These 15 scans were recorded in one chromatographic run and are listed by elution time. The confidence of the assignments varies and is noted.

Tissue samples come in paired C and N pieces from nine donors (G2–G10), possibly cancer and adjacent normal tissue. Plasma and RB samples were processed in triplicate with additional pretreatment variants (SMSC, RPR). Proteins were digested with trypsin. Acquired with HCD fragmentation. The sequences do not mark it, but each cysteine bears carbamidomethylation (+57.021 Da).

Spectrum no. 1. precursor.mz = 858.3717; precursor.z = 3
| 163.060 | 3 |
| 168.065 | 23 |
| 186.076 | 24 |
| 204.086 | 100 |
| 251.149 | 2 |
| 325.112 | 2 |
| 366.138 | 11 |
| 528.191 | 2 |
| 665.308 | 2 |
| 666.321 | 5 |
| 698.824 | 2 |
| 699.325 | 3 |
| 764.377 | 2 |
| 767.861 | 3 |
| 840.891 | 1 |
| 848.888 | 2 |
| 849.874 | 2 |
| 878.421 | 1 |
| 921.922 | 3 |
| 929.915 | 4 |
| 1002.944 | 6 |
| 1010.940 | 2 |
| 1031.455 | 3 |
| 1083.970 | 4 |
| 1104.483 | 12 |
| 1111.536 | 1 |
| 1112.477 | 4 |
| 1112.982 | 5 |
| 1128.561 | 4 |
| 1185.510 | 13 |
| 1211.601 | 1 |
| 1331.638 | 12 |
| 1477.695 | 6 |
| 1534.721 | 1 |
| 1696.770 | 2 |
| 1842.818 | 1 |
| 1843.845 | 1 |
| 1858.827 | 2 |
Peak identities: 665.308 = y(7), 764.377 = y(8) +V, 878.421 = y(9) +N, 251.149 = b(2) +IH, 168.065 = ox HexNAc-2H2O, 186.076 = ox HexNAc-H2O, 204.086 = ox HexNAc, 366.138 = ox HexHexNAc, 528.191 = ox Hex2HexNAc, 666.321 = Y1++, 767.861 = Y2++, 840.891 = Y2+Fuc++, 848.888 = Y3++, 929.915 = Y4++, 1010.940 = Y5++, 1128.561 = Y0, 1331.638 = Y1, 1477.695 = Y1+Fuc, 1534.721 = Y2, 1696.770 = Y3, 1858.827 = Y4
Peptide: IHN[Glycan:HexNAc4Hex3Fuc1]VTASDSGK
Conf.: 90%
Could also be: none in contention

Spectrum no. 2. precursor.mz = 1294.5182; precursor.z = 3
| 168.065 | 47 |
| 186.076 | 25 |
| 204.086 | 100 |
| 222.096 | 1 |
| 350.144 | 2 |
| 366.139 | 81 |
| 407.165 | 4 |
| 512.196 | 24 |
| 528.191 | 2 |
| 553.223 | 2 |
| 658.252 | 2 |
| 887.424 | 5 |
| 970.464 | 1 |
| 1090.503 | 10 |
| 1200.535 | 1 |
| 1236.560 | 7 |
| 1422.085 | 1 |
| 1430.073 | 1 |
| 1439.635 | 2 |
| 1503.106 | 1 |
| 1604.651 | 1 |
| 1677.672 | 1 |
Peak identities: no ion series assigned
Peptide: no confident match

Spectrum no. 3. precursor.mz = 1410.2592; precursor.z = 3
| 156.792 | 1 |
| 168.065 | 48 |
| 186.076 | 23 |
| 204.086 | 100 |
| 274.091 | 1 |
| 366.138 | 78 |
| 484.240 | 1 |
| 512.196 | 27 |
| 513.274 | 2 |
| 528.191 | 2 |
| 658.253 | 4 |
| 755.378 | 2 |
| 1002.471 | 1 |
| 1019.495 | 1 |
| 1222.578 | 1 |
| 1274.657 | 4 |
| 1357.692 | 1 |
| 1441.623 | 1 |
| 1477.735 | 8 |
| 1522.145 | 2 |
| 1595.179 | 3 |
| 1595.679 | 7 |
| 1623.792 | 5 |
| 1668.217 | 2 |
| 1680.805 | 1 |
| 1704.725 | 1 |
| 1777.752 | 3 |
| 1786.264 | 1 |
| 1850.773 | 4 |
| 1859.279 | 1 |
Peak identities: no ion series assigned
Peptide: unidentified

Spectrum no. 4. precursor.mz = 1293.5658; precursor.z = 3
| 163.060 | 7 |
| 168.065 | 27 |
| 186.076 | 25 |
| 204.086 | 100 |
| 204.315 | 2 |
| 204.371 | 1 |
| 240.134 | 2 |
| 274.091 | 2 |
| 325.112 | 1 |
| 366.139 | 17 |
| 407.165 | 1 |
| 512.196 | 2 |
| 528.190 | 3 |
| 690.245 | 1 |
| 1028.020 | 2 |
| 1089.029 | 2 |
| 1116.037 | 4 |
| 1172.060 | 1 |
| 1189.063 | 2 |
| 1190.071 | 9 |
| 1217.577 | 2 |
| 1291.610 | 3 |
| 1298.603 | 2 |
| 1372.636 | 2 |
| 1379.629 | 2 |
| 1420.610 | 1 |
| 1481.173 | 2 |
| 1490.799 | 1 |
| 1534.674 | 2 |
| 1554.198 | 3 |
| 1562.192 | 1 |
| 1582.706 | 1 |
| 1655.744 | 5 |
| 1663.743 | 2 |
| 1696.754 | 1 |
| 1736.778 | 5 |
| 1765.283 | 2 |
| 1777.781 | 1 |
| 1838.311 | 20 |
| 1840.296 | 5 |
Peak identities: no ion series assigned
Peptide: unassigned

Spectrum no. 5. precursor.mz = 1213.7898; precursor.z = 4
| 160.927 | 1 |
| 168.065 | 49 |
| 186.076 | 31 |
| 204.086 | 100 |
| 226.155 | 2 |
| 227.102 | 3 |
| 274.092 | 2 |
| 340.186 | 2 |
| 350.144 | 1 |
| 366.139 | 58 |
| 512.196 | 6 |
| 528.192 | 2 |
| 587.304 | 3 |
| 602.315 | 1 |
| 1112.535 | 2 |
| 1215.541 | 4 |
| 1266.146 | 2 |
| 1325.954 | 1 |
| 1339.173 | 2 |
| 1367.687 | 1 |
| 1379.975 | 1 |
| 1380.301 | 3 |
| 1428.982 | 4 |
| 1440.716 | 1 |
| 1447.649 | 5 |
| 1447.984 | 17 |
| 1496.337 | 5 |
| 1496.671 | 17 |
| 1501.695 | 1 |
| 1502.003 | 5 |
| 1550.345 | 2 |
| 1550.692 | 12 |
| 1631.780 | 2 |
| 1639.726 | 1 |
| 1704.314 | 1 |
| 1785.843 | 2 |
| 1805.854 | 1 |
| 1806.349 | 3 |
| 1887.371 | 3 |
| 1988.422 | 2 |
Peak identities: no ion series assigned
Peptide: no reliable match

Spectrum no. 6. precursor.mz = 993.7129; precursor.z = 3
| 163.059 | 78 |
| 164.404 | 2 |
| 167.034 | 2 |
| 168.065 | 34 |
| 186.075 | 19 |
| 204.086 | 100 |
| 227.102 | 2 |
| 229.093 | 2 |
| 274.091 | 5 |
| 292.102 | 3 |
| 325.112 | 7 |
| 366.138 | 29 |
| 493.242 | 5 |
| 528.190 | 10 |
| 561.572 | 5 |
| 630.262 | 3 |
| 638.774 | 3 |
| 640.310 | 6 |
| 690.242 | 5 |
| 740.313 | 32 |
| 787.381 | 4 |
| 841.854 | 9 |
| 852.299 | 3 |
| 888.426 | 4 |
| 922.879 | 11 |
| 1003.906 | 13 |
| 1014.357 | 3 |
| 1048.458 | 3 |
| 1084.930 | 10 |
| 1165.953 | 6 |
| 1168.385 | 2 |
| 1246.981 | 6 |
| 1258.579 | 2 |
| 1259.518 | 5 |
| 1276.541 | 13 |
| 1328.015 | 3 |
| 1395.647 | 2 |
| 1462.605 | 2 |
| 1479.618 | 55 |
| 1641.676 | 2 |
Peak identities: 493.242 = y(4), 640.310 = y(5) +F, 787.381 = y(6) +F, 888.426 = y(7) +T, 1048.458 = y(8) +C, 229.093 = b(2) +NN, 168.065 = ox HexNAc-2H2O, 186.075 = ox HexNAc-H2O, 204.086 = ox HexNAc, 366.138 = ox HexHexNAc, 528.190 = ox Hex2HexNAc, 561.572 = Y2+++, 638.774 = Y0++, 740.313 = Y1++, 841.854 = Y2++, 922.879 = Y3++, 1003.906 = Y4++, 1084.930 = Y5++, 1276.541 = Y0, 1479.618 = Y1
Peptide: NNCTFFSCVK plus an N-glycan near 1703 Da; its composition is open
Conf.: 90%
Could also be: none in contention

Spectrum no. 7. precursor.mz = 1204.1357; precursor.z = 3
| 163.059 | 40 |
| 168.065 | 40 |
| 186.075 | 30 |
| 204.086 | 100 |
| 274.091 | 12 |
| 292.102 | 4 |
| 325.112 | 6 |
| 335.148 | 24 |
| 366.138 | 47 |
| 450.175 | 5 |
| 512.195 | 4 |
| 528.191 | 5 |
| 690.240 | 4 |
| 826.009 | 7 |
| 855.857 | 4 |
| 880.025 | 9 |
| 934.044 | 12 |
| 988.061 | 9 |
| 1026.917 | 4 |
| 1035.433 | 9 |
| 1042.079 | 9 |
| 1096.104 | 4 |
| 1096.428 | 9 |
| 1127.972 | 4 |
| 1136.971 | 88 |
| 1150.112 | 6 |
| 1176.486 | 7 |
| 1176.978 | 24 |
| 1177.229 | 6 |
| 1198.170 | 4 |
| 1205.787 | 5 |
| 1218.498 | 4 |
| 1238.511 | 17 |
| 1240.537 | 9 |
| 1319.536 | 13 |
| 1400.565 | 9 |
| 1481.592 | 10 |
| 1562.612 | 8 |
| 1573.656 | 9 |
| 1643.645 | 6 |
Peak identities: 335.148 = y(2) +CR, 450.175 = y(3) +D, 1573.656 = y(13), 855.857 = y(14)++ +H, 168.065 = ox HexNAc-2H2O, 186.075 = ox HexNAc-H2O, 204.086 = ox HexNAc, 366.138 = ox HexHexNAc, 528.191 = ox Hex2HexNAc, 826.009 = Y2+++, 880.025 = Y3+++, 934.044 = Y4+++, 988.061 = Y5+++, 1035.433 = Y0++, 1136.971 = Y1++, 1238.511 = Y2++, 1319.536 = Y3++, 1400.565 = Y4++, 1481.592 = Y5++
Peptide: GNSTHGCSSEETFLIDCR plus an N-glycan near 1541 Da; its composition is open
Conf.: 90%
Could also be: none in contention

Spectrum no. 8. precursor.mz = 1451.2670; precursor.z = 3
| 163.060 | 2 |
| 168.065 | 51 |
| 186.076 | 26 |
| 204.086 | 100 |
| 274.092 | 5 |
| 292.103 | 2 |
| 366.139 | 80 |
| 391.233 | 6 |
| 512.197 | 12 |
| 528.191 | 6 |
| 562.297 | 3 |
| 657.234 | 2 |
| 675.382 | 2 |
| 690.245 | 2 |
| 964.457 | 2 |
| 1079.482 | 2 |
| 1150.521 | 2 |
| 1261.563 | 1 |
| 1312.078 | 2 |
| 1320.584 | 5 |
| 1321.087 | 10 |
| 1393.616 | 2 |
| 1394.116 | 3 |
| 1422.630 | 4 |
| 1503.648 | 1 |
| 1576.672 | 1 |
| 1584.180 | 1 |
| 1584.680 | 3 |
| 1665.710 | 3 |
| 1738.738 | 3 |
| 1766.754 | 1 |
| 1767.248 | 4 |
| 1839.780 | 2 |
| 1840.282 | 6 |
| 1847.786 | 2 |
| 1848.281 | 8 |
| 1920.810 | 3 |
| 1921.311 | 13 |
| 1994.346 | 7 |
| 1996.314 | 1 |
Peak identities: 391.233 = y(3) +PFK, 562.297 = y(5) +GN, 675.382 = y(6) +L, 964.457 = y(8) +CE, 1079.482 = y(9) +D, 1150.521 = y(10) +A, 1422.630 = y(13) +GSQ, 168.065 = ox HexNAc-2H2O, 186.076 = ox HexNAc-H2O, 204.086 = ox HexNAc, 366.139 = ox HexHexNAc, 512.197 = ox HexHexNAcFuc, 528.191 = ox Hex2HexNAc, 1320.584 = Y1++, 1393.616 = Y1+Fuc++, 1584.180 = Y4++, 1321.087 = Y1++ isotope, 1394.116 = Y1+Fuc++ isotope, 1584.680 = Y4++ isotope
Peptide: QLSCVANQNGSQADCELGNPFK, glycosylated (about 1915 Da of glycan, composition uncertain)
Conf.: 90%
Could also be: none in contention

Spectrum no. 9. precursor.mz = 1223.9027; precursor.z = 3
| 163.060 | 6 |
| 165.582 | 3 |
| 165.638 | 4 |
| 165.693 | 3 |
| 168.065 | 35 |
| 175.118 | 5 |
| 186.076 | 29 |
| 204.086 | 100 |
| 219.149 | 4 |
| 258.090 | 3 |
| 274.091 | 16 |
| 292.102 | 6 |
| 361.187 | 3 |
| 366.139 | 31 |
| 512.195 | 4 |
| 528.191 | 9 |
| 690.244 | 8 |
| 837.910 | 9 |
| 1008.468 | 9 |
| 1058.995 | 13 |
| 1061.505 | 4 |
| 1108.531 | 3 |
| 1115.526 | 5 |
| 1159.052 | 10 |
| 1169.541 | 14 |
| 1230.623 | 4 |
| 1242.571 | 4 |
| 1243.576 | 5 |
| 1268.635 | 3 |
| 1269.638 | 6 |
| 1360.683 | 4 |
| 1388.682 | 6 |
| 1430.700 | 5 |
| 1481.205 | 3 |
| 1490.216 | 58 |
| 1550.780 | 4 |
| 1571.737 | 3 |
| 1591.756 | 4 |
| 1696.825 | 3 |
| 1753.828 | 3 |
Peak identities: 175.118 = y(1) +R, 837.910 = y(14)++, 1008.468 = y(17)++ +PED, 1058.995 = y(18)++ +T, 1108.531 = y(19)++ +V, 1159.052 = y(20)++ +T, 361.187 = b(3) +FVN, 219.149 = a(2), 168.065 = ox HexNAc-2H2O, 186.076 = ox HexNAc-H2O, 204.086 = ox HexNAc, 366.139 = ox HexHexNAc, 528.191 = ox Hex2HexNAc, 1061.505 = Y2+++, 1115.526 = Y3+++, 1169.541 = Y4+++, 1388.682 = Y0++, 1490.216 = Y1++, 1591.756 = Y2++
Peptide: FVNVTVTPEDQCRPNNVCTGVLTR carrying about 892 Da of N-glycan of unsettled composition, taking the precursor as the M+1 isotope peak
Conf.: 90%
Could also be: none in contention

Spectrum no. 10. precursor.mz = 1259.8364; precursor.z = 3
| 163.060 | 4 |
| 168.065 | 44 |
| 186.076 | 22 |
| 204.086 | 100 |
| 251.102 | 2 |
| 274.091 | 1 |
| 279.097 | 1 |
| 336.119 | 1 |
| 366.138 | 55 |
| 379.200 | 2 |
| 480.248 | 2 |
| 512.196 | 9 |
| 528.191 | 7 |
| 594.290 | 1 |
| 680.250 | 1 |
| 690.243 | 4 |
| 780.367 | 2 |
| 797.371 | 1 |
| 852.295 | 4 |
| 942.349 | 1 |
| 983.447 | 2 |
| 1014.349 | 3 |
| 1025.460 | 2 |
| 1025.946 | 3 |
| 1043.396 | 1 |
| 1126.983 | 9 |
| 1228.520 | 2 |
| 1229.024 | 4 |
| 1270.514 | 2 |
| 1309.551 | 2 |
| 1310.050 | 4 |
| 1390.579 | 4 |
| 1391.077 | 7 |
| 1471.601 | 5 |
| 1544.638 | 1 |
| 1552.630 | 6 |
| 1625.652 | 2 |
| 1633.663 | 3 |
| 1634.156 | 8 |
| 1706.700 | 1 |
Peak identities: 379.200 = y(3) +TMK, 480.248 = y(4) +T, 594.290 = y(5) +N, 780.367 = y(6) +W, 279.097 = b(2) +DY, 336.119 = b(3) +G, 680.250 = b(6) +SQE, 942.349 = b(8) +DF, 1043.396 = b(9) +T, 1270.514 = b(11) +QV, 1552.630 = b(13)-H2O, 251.102 = a(2), 168.065 = ox HexNAc-2H2O, 186.076 = ox HexNAc-H2O, 204.086 = ox HexNAc, 366.138 = ox HexHexNAc, 512.196 = ox HexHexNAcFuc, 528.191 = ox Hex2HexNAc, 1126.983 = Y1++, 1228.520 = Y2++, 1309.551 = Y3++, 1390.579 = Y4++, 1471.601 = Y5++, 1229.024 = Y2++ isotope, 1310.050 = Y3++ isotope, 1391.077 = Y4++ isotope
Peptide: DYGSQEDFTQVWN[Glycan:HexNAc3Hex6Fuc1]TTMK
Conf.: 90%
Could also be: none in contention

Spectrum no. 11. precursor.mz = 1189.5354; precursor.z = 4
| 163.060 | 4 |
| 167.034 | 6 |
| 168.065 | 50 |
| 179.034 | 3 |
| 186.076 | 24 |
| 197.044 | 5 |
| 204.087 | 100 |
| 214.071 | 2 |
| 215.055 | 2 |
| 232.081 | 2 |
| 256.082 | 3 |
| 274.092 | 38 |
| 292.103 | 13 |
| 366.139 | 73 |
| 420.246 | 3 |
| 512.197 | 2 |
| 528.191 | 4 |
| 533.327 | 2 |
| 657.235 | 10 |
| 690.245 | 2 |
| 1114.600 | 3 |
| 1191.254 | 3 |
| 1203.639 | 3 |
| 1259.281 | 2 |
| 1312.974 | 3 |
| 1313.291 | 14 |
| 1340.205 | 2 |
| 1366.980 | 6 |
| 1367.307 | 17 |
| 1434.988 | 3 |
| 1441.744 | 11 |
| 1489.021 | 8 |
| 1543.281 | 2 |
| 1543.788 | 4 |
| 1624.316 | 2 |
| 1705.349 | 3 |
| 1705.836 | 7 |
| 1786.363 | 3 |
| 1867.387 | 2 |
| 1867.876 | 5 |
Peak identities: no ion series assigned
Peptide: no confident match

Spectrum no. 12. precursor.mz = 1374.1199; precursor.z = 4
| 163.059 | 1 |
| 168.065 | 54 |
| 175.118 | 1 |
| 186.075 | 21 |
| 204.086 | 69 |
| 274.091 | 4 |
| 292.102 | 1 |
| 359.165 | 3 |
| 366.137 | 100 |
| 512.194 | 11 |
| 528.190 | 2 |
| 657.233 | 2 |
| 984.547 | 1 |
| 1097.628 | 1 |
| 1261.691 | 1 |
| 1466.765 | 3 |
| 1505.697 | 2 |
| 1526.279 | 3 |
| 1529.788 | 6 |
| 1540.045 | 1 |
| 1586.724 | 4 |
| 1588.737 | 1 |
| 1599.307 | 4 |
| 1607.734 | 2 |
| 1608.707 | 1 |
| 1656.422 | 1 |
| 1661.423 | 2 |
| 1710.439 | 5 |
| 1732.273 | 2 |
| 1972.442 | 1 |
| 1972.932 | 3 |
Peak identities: 175.118 = y(1) +R, 359.165 = b(3) +RSD, 984.547 = b(9), 1097.628 = b(10) +L, 1529.788 = b(14), 168.065 = ox HexNAc-2H2O, 186.075 = ox HexNAc-H2O, 204.086 = ox HexNAc, 366.137 = ox HexHexNAc, 512.194 = ox HexHexNAcFuc, 528.190 = ox Hex2HexNAc, 1526.279 = Y1++, 1599.307 = Y1+Fuc++
Peptide: RSDSVILNVLYGPDAPTISPLNTSYR carrying about 2645 Da of N-glycan of unsettled composition
Conf.: 90%
Could also be: none in contention

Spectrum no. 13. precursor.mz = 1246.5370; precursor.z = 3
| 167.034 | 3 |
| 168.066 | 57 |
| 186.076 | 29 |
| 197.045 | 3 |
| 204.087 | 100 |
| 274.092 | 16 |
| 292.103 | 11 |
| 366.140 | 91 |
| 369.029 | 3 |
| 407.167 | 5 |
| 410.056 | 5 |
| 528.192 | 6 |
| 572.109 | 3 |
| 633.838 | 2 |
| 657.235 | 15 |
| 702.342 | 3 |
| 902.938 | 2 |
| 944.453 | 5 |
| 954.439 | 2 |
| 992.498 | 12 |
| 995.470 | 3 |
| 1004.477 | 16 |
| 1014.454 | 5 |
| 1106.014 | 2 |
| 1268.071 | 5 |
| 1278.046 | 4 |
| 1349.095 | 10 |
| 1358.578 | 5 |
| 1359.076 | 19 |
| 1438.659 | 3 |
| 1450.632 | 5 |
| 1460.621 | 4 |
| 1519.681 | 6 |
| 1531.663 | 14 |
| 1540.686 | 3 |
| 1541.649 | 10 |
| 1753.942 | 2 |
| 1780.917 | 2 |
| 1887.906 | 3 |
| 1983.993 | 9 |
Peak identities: no ion series assigned
Peptide: unassigned

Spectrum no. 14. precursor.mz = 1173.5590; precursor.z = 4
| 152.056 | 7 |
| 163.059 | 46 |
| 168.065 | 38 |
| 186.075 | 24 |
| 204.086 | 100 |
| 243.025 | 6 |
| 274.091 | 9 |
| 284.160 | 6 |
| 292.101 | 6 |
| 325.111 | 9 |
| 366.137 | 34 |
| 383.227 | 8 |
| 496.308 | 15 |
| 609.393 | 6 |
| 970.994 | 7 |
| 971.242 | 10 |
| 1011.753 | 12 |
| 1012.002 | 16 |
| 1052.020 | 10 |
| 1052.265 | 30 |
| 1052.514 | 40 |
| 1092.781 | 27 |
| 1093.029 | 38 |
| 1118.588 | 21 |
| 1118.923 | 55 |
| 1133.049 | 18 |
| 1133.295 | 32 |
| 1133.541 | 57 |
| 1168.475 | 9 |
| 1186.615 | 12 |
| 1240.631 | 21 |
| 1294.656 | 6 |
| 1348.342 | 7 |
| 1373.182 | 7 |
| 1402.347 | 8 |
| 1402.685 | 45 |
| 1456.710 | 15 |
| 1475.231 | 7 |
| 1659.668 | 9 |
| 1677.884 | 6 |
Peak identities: no ion series assigned
Peptide: none found

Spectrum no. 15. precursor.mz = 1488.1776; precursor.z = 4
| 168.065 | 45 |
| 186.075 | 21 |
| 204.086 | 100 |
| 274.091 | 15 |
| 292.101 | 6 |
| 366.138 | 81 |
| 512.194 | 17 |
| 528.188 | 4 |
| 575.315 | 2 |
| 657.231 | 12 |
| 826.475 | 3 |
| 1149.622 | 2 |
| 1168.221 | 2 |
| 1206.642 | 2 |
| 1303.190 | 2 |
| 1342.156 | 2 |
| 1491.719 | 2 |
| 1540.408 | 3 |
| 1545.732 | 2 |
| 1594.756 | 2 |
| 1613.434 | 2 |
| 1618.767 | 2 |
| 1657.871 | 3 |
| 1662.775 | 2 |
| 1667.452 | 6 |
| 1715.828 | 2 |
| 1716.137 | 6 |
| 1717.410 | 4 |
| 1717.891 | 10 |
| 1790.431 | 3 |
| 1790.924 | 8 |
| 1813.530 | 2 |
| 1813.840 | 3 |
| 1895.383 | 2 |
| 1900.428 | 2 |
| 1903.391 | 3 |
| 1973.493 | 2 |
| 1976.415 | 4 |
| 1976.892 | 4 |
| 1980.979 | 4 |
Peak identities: no ion series assigned
Peptide: no reliable match